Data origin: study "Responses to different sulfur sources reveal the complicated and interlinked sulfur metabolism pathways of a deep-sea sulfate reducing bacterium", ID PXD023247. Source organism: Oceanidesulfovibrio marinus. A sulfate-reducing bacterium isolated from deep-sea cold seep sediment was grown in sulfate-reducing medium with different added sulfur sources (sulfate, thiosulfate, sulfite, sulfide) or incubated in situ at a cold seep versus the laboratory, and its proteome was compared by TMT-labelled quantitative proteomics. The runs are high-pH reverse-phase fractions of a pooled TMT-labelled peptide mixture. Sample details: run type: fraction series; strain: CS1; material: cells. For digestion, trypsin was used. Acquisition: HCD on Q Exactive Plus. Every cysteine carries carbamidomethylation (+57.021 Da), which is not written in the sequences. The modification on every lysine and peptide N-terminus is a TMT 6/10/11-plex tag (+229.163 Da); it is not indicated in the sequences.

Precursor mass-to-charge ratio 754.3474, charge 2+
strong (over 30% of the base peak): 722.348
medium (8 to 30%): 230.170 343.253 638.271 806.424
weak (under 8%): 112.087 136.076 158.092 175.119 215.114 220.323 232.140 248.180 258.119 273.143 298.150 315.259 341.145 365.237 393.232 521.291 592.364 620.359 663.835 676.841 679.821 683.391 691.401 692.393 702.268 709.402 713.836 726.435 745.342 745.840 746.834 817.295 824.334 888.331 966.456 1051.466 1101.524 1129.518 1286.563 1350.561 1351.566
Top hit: YQVAN(+0.98)CYM(+15.99)GR
Estimated confidence: 99%
Theoretical neutral mass: 1506.6798 Da
Error: +0.3 ppm
Cleavages seen: 9 of 9
Measured neutral mass: 1506.680 Da
Order not fixed by the main ion series: none
Marked peaks: 175.12 (y1), 232.14 (y2), 702.27 (y5), 817.30 (y6), 888.33 (y7), 393.23 (b1), 521.29 (b2), 620.36 (b3), 691.40 (b4), 806.42 (b5), 966.46 (b6), 1129.52 (b7), 158.09 (y1-NH3), 215.11 (y2-NH3), 638.27 (y5-CH4SO), 824.33 (y7-CH4SO), 1051.47 (y9-CH4SO), 365.24 (a1), 592.36 (a3), 1101.52 (a7), 722.35 (p-CH4SO(2+)), 745.34 (p-H2O(2+)), 112.09 (imm. R-NH3), 136.08 (imm. Y), 230.17 (intact tag), 745.84 (p-H2O(2+)+i)